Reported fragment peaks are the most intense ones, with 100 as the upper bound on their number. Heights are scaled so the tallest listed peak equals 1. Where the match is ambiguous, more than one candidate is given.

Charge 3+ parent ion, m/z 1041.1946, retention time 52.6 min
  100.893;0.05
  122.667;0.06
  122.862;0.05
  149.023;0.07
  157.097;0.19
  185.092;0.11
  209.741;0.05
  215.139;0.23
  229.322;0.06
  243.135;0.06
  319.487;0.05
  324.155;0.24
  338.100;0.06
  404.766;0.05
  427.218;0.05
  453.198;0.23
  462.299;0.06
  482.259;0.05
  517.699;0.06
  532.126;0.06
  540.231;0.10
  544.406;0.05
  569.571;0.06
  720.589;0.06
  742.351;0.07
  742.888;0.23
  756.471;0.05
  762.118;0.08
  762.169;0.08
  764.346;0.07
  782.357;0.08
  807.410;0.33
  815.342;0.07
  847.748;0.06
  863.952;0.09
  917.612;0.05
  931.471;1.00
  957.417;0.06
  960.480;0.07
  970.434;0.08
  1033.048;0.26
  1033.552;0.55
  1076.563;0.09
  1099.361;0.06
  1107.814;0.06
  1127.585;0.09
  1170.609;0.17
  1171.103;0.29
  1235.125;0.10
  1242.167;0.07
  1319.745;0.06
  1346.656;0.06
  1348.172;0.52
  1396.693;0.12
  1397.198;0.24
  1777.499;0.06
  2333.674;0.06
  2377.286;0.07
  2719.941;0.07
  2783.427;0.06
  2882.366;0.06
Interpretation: ELSPPEESTSPQIIEPSSDVESREPILR
Reliability: very likely
PTMs: none
Formula: C133H217N35O51
Source protein: Zinc finger and BTB domain-containing protein 37 (ZBTB37, Q5TC79)
Position in protein: 186-213
Organism: Homo sapiens
Precursor neutral mass: 3120.562 Da
Residues whose order the peaks leave open: E1-L2, P5-E6, S8-T9, P11-I13, P16-R28
Peak identities: 742.888: y13^2, 807.410: y14^2, 863.952: y15^2, 1033.048: y18^2, 1076.563: y19^2, 1170.609: y21^2, 1235.125: y22^2, 1348.172: y24^2, 1396.693: y25^2, 931.471: y25^3, 960.480: y26^3, 243.135: b2, 427.218: b4, 782.357: b7, 970.434: b9, 764.346: b7-H2O, 215.139: a2, 324.155: internal PPE, 453.198: internal PPEE, 540.231: internal PPEES, 1033.552: y18^2 M+1, 1171.103: y21^2 M+1, 1397.198: y25^2 M+1

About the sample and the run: The biological material was derived from Homo sapiens. Experimental condition: strain: U2OS; material: cells; extract: SUMO-modified peptides enriched; method: Q Exactive HF, fractionated; fraction: fraction 2. Proteins were proteolysed with trypsin. Precursors were fragmented using HCD.